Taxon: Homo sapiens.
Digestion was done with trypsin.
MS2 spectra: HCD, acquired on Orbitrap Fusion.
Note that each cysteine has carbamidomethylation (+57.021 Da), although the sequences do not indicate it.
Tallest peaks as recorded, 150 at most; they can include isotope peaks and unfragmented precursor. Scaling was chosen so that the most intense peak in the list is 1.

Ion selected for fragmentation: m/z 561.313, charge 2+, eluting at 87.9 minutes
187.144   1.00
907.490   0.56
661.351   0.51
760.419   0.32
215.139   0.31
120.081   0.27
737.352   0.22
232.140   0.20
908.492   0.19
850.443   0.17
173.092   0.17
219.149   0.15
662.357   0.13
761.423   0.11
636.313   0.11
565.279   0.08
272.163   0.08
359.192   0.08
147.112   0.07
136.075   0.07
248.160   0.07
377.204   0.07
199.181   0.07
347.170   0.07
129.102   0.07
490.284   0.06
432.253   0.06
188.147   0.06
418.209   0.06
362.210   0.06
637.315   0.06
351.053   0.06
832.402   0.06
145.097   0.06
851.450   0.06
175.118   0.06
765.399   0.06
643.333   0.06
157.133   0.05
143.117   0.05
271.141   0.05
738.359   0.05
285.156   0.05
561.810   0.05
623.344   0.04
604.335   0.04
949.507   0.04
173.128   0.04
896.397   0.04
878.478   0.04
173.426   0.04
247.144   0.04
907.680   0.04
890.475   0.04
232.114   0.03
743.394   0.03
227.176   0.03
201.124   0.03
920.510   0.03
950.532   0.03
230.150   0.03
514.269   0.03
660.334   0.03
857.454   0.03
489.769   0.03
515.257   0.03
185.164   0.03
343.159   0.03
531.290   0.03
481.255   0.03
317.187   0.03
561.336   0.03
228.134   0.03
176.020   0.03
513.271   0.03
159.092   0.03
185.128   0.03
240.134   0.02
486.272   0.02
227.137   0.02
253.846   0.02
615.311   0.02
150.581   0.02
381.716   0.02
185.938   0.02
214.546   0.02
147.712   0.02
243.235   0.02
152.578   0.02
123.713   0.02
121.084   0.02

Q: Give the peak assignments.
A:
| m/z | ion |
|---|---|
| 120.081 | imm. F |
| 121.084 | imm. F iso1 |
| 129.102 | y_1-H2O+ |
| 147.112 | y_1+ |
| 187.144 | a_2+ |
| 188.147 | a_2+ iso1 |
| 215.139 | b_2+ |
| 219.149 | internal FV-CO |
| 228.134 | internal NL |
| 230.150 | y_2-H2O+ |
| 247.144 | internal FV |
| 248.160 | y_2+ |
| 271.141 | internal VGN |
| 285.156 | internal GNL |
| 359.192 | y_3-H2O+ |
| 362.210 | b_3+ |
| 377.204 | y_3+ |
| 418.209 | internal FVGN |
| 490.284 | y_4+ |
| 604.335 | y_5+ |
| 615.311 | b_6-NH3+ |
| 643.333 | y_6-H2O+ |
| 661.351 | y_6+ |
| 662.357 | y_6+ iso1 |
| 743.394 | y_7-NH3+ |
| 760.419 | y_7+ |
| 761.423 | y_7+ iso1 |
| 907.490 | y_8+ |
| 908.492 | y_8+ iso1 |

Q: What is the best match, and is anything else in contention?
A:
#1 TLFVGNLETK [99%]

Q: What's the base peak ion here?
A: What appears at m/z 187.144 is a_2+, namely the first 2 residues (TL), charge 1+, minus CO.

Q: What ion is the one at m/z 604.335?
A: m/z: 604.335 | Ion: y_5+ | Description: the last 5 residues (NLETK), charge 1+

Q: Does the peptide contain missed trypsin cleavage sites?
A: No.

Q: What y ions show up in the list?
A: y1, y2, y3, y4, y5, y6, y7 and y8.